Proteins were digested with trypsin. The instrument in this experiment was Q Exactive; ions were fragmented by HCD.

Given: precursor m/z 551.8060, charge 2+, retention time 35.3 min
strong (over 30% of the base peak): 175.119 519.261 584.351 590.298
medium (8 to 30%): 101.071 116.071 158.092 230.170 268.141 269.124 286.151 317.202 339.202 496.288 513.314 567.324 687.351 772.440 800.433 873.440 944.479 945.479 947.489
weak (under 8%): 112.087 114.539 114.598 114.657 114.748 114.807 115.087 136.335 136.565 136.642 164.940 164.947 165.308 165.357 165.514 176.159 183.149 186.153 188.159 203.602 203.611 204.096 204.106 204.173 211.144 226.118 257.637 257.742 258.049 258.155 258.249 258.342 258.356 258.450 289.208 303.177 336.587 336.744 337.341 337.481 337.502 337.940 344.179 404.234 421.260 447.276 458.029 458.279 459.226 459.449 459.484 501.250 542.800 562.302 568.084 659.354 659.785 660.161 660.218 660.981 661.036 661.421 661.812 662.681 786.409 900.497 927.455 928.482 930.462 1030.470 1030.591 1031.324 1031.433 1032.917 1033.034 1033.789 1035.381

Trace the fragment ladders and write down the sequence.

The neutral mass calculated from the precursor m/z 551.8060 and charge 2+ is 1101.597 Da.

y-ion series, C-terminus onward, starting at 19.018 (water plus a proton):
y1 175.119: +156.101 = R
y2 303.177: +128.058 = Q
y4 513.314: +210.137 = a gap, perhaps L/I + P
y5 584.351: +71.037 = A
y7 786.409: +202.058 = a gap, perhaps A + M, or D + S
MH+ minus the last y ion: 316.20 = S with the terminal +229.16

Here is the b series, read from the N-terminus and starting from a proton (1.007):
b1 317.202: +316.195 = S with the terminal +229.16
b2 404.234: +87.032 = S
b3 519.261: +115.027 = D
b4 590.298: +71.037 = A
b5 687.351: +97.053 = P
b6 800.433: +113.082 = L/I
From the last b ion up to MH+ less water: 284.16 = a gap, perhaps Q + R

This spectrum was matched to [TMT6plex]-SSDAPLQR, which has a computed mass of 1101.598 Da. These steps cannot tell L from I.

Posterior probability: 0.99
Ions assigned:
mz,ion
101.07,Q immonium
112.09,R-17 immonium
158.09,y1-17
175.12,y1
183.15,internal PL-28
211.14,internal PL
230.17,whole tag
286.15,y2-17
289.21,a1
303.18,y2
317.20,b1
339.20,internal PLQ
404.23,b2
496.29,y4-17
501.25,b3-18
513.31,y4
519.26,b3
542.80,precursor-18(2+)
562.30,a4
567.32,y5-17
584.35,y5
590.30,b4
659.35,a5
687.35,b5
772.44,a6
786.41,y7
800.43,b6